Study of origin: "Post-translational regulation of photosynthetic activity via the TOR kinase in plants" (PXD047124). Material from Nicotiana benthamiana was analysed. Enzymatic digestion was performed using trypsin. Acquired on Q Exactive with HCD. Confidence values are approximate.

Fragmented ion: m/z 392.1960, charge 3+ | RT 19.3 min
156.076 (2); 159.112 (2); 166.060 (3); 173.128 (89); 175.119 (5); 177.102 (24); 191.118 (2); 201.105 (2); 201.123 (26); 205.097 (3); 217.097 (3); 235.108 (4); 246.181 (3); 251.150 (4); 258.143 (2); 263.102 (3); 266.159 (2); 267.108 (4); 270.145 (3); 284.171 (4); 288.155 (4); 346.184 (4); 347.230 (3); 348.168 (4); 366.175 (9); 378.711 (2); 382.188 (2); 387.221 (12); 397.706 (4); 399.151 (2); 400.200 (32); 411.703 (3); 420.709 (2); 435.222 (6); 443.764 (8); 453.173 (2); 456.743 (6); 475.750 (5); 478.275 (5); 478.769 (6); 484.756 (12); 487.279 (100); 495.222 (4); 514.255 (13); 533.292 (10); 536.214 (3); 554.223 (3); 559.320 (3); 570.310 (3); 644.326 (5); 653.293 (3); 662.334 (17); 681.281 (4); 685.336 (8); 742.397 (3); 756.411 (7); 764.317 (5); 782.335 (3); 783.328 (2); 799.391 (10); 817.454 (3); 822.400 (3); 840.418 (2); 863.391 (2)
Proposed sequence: FDIHEGETVK, 0.99
PTMs: none | Chemical formula: C52H79N13O18 | Mass error: -0.4 ppm | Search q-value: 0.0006 | Measured neutral mass: 1173.566 Da
Annotation:
156.076 (2) "n/a"; 159.112 (2) "n/a"; 166.060 (3) "n/a"; 173.128 (89) "n/a"; 175.119 (5) "n/a"; 177.102 (24) "n/a"; 191.118 (2) "n/a"; 201.105 (2) "n/a"; 201.123 (26) "n/a"; 205.097 (3) "n/a"; 217.097 (3) "n/a"; 235.108 (4) "a(2)"; 246.181 (3) "y(2)"; 251.150 (4) "n/a"; 258.143 (2) "y(5)-H2O^2+"; 263.102 (3) "b(2)"; 266.159 (2) "n/a"; 267.108 (4) "n/a"; 270.145 (3) "n/a"; 284.171 (4) "n/a"; 288.155 (4) "n/a"; 346.184 (4) "n/a"; 347.230 (3) "y(3)"; 348.168 (4) "n/a"; 366.175 (9) "n/a"; 378.711 (2) "n/a"; 382.188 (2) "n/a"; 387.221 (12) "n/a"; 397.706 (4) "n/a"; 399.151 (2) "n/a"; 400.200 (32) "y(7)^2+"; 411.703 (3) "n/a"; 420.709 (2) "n/a"; 435.222 (6) "n/a"; 443.764 (8) "n/a"; 453.173 (2) "n/a"; 456.743 (6) "y(8)^2+"; 475.750 (5) "n/a"; 478.275 (5) "n/a"; 478.769 (6) "n/a"; 484.756 (12) "n/a"; 487.279 (100) "n/a"; 495.222 (4) "n/a"; 514.255 (13) "y(9)^2+"; 533.292 (10) "y(5)"; 536.214 (3) "n/a"; 554.223 (3) "n/a"; 559.320 (3) "n/a"; 570.310 (3) "n/a"; 644.326 (5) "y(6)-H2O"; 653.293 (3) "n/a"; 662.334 (17) "y(6)"; 681.281 (4) "n/a"; 685.336 (8) "n/a"; 742.397 (3) "n/a"; 756.411 (7) "n/a"; 764.317 (5) "n/a"; 782.335 (3) "n/a"; 783.328 (2) "n/a"; 799.391 (10) "y(7)"; 817.454 (3) "n/a"; 822.400 (3) "n/a"; 840.418 (2) "n/a"; 863.391 (2) "n/a"